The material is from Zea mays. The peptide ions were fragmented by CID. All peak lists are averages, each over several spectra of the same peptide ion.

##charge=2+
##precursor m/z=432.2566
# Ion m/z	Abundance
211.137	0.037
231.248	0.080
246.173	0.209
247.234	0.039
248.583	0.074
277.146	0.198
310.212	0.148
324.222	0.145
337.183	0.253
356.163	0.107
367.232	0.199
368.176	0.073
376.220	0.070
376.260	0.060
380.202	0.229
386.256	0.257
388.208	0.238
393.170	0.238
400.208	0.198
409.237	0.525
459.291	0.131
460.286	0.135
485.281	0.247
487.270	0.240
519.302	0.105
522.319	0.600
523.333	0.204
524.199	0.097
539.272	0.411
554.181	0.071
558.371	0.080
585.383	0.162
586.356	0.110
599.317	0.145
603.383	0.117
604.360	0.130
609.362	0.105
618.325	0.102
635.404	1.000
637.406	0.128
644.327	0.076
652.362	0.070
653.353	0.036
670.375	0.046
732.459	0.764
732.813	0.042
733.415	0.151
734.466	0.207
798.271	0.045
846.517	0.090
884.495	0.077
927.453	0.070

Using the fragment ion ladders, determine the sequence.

Taking the precursor at m/z 432.2566 with its charge of 2+, we get a neutral mass of 862.499 Da.

Beginning at water plus a proton (19.018), read the y ions from the C-terminus:
y2 246.173: +227.155 = a gap that fits A + R, or K + V (order open)
y3 409.237: +163.064 = Y
y4 522.319: +113.082 = L/I
y5 635.404: +113.085 = L/I
y6 732.459: +97.055 = P
Last y ion to MH+: 131.05 = M

Reading, N- to C-terminus: MPLLY[gap 227.155] (unresolved stretches are given as masses). L stands for leucine or isoleucine, which have the same mass.

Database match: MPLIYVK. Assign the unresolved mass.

- VK: calculated 227.163, observed 227.155
Peptide mass: 862.499 Da (calculated).

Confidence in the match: 99%
Fragment ions:
mz,ion
246.173,y2
324.222,int(PLI)
376.220,int(IYV)
409.237,y3
522.319,y4
586.356,int(PLIYV)
618.325,b5
635.404,y5
732.459,y6